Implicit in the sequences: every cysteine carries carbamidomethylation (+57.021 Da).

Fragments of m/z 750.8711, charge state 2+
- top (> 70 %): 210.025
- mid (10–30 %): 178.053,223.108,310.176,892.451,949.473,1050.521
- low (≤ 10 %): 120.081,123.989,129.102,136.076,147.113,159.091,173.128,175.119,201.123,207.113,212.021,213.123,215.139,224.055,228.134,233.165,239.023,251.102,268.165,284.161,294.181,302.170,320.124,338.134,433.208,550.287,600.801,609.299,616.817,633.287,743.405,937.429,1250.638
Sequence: SYSLTGPSVFESAR
Confidence: 99%
PTMs: none; Formula: C66H101N17O23; Calculated mass: 1499.7256 Da; Precursor mass error: +1.3 ppm; Explained intensity: 33%; Cleavages seen: 5 of 13; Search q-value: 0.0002; Precursor neutral mass: 1499.728 Da; Stretches of unproven order: S1-Y2, G6-A13
Identified fragments: {"949.473": "y9", "1050.521": "y10", "223.108": "a2", "320.124": "b3-H2O", "136.076": "imm Y", "251.102": "b2", "120.081": "imm F", "338.134": "b3", "1250.638": "y12", "175.119": "y1", "433.208": "b4-H2O", "284.161": "internal-PSV", "302.170": "internal-SLT", "616.817": "y12-H2O²⁺"}

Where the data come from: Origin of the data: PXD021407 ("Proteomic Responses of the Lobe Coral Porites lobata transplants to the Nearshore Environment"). The specimen is from Porites lobata. Experimental condition: material: coral fragment; extract: host S9 post-mitochondrial protein fraction, tryptic digest. Digest: trypsin. These are HCD spectra acquired on Q Exactive.